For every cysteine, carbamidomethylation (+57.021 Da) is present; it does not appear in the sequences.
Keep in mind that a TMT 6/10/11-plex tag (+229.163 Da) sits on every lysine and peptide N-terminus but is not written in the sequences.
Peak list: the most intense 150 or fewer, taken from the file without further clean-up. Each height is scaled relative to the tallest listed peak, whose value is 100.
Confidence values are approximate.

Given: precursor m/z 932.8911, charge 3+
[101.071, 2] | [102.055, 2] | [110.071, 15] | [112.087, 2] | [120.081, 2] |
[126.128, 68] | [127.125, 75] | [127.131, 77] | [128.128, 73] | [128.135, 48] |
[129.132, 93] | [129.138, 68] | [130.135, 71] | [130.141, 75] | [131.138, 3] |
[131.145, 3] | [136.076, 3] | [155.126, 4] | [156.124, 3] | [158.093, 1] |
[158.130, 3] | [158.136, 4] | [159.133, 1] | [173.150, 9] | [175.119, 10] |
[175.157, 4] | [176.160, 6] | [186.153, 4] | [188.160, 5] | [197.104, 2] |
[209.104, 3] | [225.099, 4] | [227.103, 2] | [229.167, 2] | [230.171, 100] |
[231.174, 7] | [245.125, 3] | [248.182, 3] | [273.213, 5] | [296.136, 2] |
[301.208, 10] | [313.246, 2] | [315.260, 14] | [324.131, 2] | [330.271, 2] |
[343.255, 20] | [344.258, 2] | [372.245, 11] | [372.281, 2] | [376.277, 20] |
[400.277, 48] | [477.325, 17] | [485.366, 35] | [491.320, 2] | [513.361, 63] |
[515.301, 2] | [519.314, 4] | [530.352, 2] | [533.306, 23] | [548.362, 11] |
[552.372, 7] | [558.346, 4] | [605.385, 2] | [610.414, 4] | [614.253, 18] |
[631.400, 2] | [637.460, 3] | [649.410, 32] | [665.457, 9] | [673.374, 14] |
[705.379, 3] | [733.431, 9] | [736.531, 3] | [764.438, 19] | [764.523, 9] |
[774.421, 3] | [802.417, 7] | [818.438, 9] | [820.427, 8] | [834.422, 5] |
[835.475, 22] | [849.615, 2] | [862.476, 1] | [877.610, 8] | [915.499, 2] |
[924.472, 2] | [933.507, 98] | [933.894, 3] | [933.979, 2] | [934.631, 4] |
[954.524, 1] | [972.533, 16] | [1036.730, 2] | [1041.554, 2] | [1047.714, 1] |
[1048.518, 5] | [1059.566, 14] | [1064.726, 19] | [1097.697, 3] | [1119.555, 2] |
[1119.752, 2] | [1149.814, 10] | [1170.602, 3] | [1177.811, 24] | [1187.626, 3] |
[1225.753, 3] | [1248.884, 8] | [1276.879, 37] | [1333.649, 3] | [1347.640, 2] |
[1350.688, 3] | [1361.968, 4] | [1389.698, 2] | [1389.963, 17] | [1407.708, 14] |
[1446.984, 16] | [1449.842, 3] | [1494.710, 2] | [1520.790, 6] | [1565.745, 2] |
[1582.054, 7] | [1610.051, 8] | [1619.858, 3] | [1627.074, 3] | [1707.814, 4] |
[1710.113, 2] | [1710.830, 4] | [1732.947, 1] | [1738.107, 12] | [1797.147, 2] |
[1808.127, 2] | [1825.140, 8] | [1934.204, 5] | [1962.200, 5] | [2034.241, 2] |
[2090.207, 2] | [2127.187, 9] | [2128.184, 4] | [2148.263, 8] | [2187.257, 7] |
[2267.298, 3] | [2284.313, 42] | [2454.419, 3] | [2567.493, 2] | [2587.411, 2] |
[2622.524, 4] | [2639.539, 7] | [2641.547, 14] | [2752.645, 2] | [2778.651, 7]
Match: LGLPPKIVIGYQSHADTATK
Probability correct: 99%
Modified residues: only the fixed ones
Calculated mass: 2795.6518 Da
Precursor error: -0.1 ppm
Backbone bonds with an ion: 19 of 19
Protein: Eukaryotic translation initiation factor 4E (EIF4E, P06730)
Protein positions: 187-206
Residues the ladder does not order: none
Peak annotations:
230.171  intact tag
129.132  tag reporter
127.131  tag reporter
130.141  tag reporter
127.125  tag reporter
128.128  tag reporter
130.135  tag reporter
129.138  tag reporter
126.128  tag reporter
513.361  b3
400.277  b2
128.135  tag reporter
2284.313  y17
1276.879  b8
485.366  a3
649.410  y4
1177.811  b7
835.475  y6
376.277  y1
343.255  b1
1064.726  b6
764.438  y5
1389.963  b9
477.325  y2
972.533  y7
1446.984  b10
110.071  Imm-H
1407.708  y11
315.260  a1
1059.566  y8
1738.107  b12
548.362  y3
1149.814  a7
764.523  PPKIV internal
665.457  LPPK internal
1248.884  a8
1825.140  b13
1610.051  b11
2148.263  b16
877.610  PPKIVI internal
1582.054  a11
231.174  intact tag+i
2187.257  y16
552.372  PPK internal
1520.790  y12
1934.204  a14
1962.200  b14
1361.968  a9
225.099  SH internal
610.414  b4
209.104  HA internal
1619.858  y13
136.076  Imm-Y
2267.298  y17-17
131.138  tag reporter
1350.688  y10
1187.626  y9
131.145  tag reporter
2454.419  y19
1170.602  y9-17
1036.730  a6
1710.113  a12
530.352  y3-18
2090.207  y15
1041.554  y8-18
324.131  HAD internal
1808.127  b13-17
631.400  y4-18
197.104  SH-28 internal
101.071  Imm-Q
296.136  SHA internal
1797.147  a13
344.258  b1+i
372.281  a2
1389.698  y11-18
1732.947  y14
954.524  y7-18

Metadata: Sample species: Homo sapiens. Sample details: strain: iPSC line with NKX2-1 GFP and SFTPC tdTomato reporters; material: iPSC-derived alveolar epithelial type 2 cells; genotype: doxycycline-inducible KRAS G12D in AAVS1; extract: whole proteome; tmt mix: doxycycline vs vehicle. Proteolysis: trypsin. Recorded on Q Exactive HF-X. The peak lists were processed by MaxQuant, which moves fragments of known charge to their 1+ m/z.